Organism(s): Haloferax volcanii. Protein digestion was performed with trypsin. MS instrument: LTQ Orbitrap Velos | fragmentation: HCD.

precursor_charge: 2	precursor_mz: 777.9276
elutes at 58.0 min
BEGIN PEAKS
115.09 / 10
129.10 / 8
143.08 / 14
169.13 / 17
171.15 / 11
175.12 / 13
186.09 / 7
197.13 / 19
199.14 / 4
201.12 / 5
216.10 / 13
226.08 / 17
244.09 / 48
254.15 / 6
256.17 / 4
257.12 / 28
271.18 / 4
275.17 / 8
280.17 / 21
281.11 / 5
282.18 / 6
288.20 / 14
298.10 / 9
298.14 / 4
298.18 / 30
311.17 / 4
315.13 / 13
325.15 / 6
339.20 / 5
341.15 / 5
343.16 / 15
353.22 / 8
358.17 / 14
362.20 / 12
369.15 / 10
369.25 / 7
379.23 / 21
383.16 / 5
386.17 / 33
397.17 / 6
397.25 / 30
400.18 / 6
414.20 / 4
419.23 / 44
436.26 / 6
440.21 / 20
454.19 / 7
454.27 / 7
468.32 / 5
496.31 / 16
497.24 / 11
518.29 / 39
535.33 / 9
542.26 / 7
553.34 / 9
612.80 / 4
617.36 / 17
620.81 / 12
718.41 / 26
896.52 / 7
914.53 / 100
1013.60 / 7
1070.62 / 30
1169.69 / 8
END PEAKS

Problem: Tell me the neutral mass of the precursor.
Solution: M = (m/z − 1.00728) × 2 = 1553.841 Da.

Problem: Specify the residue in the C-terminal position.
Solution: Lysine, symbol K.

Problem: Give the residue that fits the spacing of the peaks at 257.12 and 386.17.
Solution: A gap of 129.05 fits glutamate (E), residue mass 129.04.

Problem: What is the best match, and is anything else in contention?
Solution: {"AANEVGVPVTVVGSGAK": 0.99}

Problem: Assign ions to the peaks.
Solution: a2 at 115.09; y1-H2O at 129.10; b2 at 143.08; internal-VP-CO at 169.13; internal-VV-CO at 171.15; internal-AN at 186.09; internal-VP at 197.13; internal-VV at 199.14; y2-NH3 at 201.12; internal-SGA at 216.10; internal-NE-H2O at 226.08; internal-NE at 244.09; internal-GVP at 254.15; internal-VGV at 256.17; b3 at 257.12; y3 at 275.17; internal-PVT-H2O at 280.17; internal-PVT at 298.18; internal-ANE at 315.13; internal-NEV-H2O at 325.15; internal-NEV at 343.16; internal-VGVP at 353.22; a4 at 358.17; y4 at 362.20; b4 at 386.17; internal-VPVT at 397.25; internal-NEVG at 400.18; internal-ANEV at 414.20; y5 at 419.23; internal-PVTVV at 496.31; y6 at 518.29; b6 at 542.26; internal-PVTVVG at 553.34; y7 at 617.36; y8 at 718.41; y10-H2O at 896.52; y10 at 914.53; y11 at 1013.60; y12 at 1070.62; y13 at 1169.69

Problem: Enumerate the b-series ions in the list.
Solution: b2, b3, b4 and b6.